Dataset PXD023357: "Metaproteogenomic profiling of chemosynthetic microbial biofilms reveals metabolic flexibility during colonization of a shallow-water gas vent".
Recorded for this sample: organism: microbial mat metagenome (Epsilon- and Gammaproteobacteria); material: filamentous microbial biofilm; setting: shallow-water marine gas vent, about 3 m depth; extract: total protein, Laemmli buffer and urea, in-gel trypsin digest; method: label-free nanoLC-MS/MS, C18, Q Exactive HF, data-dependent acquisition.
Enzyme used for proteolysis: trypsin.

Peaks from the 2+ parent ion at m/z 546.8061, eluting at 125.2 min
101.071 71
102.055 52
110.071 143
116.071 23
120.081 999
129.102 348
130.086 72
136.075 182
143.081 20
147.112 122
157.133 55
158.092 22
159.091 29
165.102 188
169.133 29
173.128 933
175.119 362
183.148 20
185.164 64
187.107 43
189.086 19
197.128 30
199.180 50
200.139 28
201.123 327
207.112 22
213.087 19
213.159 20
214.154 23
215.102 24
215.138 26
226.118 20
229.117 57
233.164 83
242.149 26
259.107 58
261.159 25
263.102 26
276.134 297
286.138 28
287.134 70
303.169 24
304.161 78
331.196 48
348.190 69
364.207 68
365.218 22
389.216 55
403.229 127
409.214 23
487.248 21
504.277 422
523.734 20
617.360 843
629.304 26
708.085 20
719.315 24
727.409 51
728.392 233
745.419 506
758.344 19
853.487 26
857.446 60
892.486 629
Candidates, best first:
- SLFQLTVER (prob. 99%)
Modified residues: none | Calculated monoisotopic mass: 1091.5975 Da | Mass error: +0.1 ppm | Bonds covered: 7 of 8 | Measured neutral mass: 1091.598 Da | Residues the ladder does not order: S1-L2
Fragment ions: 101.071 is imm(Q); 102.055 is imm(E); 120.081 is imm(F); 158.092 is y1-NH3; 173.128 is a2; 175.119 is y1; 197.128 is internal-LT-H2O; 201.123 is b2; 214.154 is internal-QL-CO; 215.138 is internal-LT; 229.117 is internal-VE; 233.164 is internal-LF-CO; 242.149 is internal-QL; 261.159 is internal-LF; 276.134 is internal-FQ; 287.134 is y2-NH3; 304.161 is y2; 348.190 is b3; 364.207 is y6-H2O^2; 389.216 is internal-LFQ; 403.229 is y3; 487.248 is y4-NH3; 504.277 is y4; 617.360 is y5; 727.409 is y6-H2O; 728.392 is y6-NH3; 745.419 is y6; 892.486 is y7